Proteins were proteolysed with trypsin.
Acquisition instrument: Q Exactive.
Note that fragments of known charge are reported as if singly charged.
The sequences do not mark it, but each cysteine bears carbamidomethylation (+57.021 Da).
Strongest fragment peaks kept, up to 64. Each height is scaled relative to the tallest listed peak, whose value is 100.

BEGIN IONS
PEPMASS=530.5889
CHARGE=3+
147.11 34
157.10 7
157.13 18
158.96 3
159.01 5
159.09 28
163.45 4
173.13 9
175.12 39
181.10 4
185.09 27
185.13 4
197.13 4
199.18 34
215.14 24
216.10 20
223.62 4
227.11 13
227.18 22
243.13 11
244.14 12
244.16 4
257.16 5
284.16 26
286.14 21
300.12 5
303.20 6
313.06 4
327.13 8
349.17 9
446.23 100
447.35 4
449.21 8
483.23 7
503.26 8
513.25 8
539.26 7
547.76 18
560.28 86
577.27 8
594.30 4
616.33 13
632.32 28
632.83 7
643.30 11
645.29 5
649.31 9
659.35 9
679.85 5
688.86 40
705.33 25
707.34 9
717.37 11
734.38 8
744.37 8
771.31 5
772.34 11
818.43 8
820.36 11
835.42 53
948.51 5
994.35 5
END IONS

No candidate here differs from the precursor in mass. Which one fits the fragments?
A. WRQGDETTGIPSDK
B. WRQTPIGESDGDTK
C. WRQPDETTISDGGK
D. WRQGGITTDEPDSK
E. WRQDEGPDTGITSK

Select A (WRQGDETTGIPSDK). Matched b and y ions stand at 9 for A, 1 for B, 1 for C, 4 for D and 3 for E.

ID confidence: 0.99
Annotation: 147.11 y(1) | 349.17 y(3) | 446.23 y(4) | 223.62 y(4)++ | 616.33 y(6) | 717.37 y(7) | 818.43 y(8) | 643.30 b(5) | 772.34 b(6) | 159.09 imm. W